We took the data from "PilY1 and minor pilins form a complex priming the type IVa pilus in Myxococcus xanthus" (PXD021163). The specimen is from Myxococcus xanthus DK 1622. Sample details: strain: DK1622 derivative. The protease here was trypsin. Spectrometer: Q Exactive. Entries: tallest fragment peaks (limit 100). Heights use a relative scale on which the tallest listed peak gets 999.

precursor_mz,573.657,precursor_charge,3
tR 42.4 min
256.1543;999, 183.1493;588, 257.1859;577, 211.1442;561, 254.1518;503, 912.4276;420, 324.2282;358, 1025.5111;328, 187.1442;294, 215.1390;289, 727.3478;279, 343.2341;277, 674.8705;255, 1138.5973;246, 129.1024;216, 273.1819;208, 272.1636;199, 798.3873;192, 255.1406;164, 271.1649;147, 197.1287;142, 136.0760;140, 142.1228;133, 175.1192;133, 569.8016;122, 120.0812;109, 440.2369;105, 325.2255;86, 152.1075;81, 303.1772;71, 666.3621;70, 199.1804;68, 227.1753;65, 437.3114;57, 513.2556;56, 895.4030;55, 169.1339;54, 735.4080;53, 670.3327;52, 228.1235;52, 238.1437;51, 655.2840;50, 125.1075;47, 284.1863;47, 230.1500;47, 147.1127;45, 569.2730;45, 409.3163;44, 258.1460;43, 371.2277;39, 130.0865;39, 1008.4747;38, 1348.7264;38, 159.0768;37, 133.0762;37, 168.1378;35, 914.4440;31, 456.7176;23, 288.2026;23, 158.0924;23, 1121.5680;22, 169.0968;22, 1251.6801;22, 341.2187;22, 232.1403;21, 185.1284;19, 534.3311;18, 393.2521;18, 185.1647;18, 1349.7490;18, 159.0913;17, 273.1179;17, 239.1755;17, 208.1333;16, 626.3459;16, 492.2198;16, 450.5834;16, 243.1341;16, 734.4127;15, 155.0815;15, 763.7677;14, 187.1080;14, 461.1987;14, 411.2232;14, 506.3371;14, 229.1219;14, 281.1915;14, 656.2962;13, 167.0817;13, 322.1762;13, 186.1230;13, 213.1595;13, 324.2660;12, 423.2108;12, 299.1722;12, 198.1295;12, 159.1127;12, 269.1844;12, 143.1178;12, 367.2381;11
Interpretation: LTGVPILLNAGTEHQR
Probability correct: 0.99
Modified residues: none | Elemental formula: C75H127N23O23 | Intensity explained: 60% | Cleavages seen: 14 of 15 | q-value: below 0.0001 | Source protein: Uncharacterized protein (MXAN_0735, Q1DEC2) | Precursor neutral mass: 1717.949 Da | Order not shown by the fragments: L1-T2
Fragment matches: y1-NH3 (158.0924); int(TG) (159.0768); y1 (175.1192); int(PI-CO) (183.1493); a2 (187.1442); b2-H2O (197.1287); b2-H2O isotope (198.1295); int(IL-CO) (199.1804); int(PI) (211.1442); b2 (215.1390); int(IL) (227.1753); b3-H2O (254.1518); int(TGV) (258.1460); b3 (272.1636); int(LNA) (299.1722); y2 (303.1772); int(PIL) (324.2282); int(LLN) (341.2187); a4 (343.2341); b4 (371.2277); y3-NH3 (423.2108); int(PILL) (437.3114); y3 (440.2369); y8++ (456.7176); y9++ (513.2556); y4 (569.2730); y10++ (569.8016); y11++ (626.3459); y12-NH3++ (666.3621); y5 (670.3327); y12++ (674.8705); y6 (727.3478); y7 (798.3873); y8-NH3 (895.4030); y8 (912.4276); y9 (1025.5111); y10-NH3 (1121.5680); y10 (1138.5973); y11 (1251.6801); y12 (1348.7264)